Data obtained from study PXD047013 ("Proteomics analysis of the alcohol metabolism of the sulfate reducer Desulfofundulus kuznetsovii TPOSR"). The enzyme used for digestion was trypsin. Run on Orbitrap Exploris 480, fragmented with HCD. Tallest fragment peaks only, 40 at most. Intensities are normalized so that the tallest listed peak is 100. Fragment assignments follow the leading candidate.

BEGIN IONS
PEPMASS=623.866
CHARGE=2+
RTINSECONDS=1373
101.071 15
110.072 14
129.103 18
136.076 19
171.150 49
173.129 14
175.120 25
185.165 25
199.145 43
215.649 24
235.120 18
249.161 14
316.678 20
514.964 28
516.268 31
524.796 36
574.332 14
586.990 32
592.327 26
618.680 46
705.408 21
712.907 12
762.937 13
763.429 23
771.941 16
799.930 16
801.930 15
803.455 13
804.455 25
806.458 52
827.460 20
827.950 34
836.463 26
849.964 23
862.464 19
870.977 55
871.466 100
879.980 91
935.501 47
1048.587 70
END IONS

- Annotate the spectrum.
    175.120 y1 +R
  592.327 y5
  705.408 y6 +L
  806.458 y7 +T
  935.501 y8 +E
  1048.587 y9 +L
  524.796 y9^2
  574.332 y10^2 +V
  199.145 b2 +VV
  171.150 a2

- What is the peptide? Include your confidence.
  VVLETLTGMKR
Confidence: 99%

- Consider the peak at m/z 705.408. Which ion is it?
  The signal at m/z 705.408 corresponds to y6, namely the last 6 residues (LTGMKR), charge 1+.